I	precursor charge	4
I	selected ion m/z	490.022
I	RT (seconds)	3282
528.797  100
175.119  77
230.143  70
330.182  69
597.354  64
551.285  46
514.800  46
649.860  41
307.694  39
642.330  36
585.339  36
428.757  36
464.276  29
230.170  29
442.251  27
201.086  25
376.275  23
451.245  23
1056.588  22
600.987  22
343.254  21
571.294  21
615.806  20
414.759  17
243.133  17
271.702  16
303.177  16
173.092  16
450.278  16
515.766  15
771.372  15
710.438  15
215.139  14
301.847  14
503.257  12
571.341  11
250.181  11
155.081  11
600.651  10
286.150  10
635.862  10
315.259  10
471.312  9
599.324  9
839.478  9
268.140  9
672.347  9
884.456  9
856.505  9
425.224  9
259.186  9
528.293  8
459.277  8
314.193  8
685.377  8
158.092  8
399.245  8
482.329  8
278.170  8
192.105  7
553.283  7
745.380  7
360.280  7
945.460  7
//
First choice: (+229.16)-IRDLEAELEAEQRR (0.99)
Formula: C79[13C]4H142N25[15N]O28
Calculated mass: 1956.0591 Da
Matched intensity: 76%
Neutral mass: 1956.059 Da
Order not shown by the fragments: Q12-R13
Fragment matches: 158.092 is y1-NH3, 173.092 is EA-CO internal, 175.119 is y1, 201.086 is EA internal, 215.139 is LE-CO internal, 230.143 is y3²⁺, 230.170 is intact tag, 243.133 is LE internal, 250.181 is b2²⁺, 286.150 is y4-NH3²⁺, 307.694 is b3²⁺, 314.193 is y2-NH3, 315.259 is a1, 330.182 is y5²⁺, 343.254 is b1, 428.757 is b5²⁺, 442.251 is y3-NH3, 451.245 is y7²⁺, 459.277 is y3, 464.276 is b6²⁺, 482.329 is b2-NH3, 515.766 is y8²⁺, 528.797 is b7²⁺, 551.285 is y9²⁺, 571.294 is y4-NH3, 585.339 is b8²⁺, 597.354 is b3-NH3, 615.806 is y10²⁺, 642.330 is y5-NH3, 649.860 is b9²⁺, 672.347 is y11²⁺, 685.377 is b10²⁺, 710.438 is b4-NH3, 771.372 is y6-NH3, 839.478 is b5-NH3, 856.505 is b5, 884.456 is y7-NH3, 1056.588 is b7

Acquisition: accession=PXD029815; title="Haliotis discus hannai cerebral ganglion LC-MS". In terms of species, the sample is from Haliotis discus hannai. Conditions of this sample: run type: fraction series; material: cerebral ganglion; time of day: 00:00 (group D) and 12:00 (group L) mixed in TMT set. The digestion used trypsin. Tandem mass spectra were obtained on LTQ FT by means of HCD fragmentation.